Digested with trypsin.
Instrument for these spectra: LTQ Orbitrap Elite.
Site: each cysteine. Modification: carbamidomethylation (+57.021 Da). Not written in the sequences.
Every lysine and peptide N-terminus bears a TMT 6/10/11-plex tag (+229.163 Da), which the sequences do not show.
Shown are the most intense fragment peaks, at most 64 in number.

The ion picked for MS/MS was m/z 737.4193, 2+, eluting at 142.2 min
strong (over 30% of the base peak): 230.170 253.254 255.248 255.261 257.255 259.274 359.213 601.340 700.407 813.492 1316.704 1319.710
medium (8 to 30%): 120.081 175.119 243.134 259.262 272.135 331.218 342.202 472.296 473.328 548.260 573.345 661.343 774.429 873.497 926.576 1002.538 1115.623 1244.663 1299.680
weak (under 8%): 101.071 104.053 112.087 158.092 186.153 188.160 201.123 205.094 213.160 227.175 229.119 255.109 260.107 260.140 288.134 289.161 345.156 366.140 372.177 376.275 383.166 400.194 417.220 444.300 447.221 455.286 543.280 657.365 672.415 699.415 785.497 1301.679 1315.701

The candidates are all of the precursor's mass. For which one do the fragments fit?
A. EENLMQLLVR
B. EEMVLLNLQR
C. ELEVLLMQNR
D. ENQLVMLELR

ELEVLLMQNR (C).

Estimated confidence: secure, 99%
Explained peaks: 101.071 [imm(Q)], 104.053 [imm(M)], 112.087 [imm(R-17)], 158.092 [y1-17], 175.119 [y1], 230.170 [whole tag], 272.135 [y2-17], 289.161 [y2], 331.218 [a1], 342.202 [internal LEV], 359.213 [b1], 400.194 [y3-17], 417.220 [y3], 444.300 [a2], 455.286 [internal LEVL], 472.296 [b2], 548.260 [y4], 573.345 [a3], 601.340 [b3], 661.343 [y5], 672.415 [a4], 700.407 [b4], 774.429 [y6], 785.497 [a5], 813.492 [b5], 873.497 [y7], 926.576 [b6], 1002.538 [y8], 1115.623 [y9]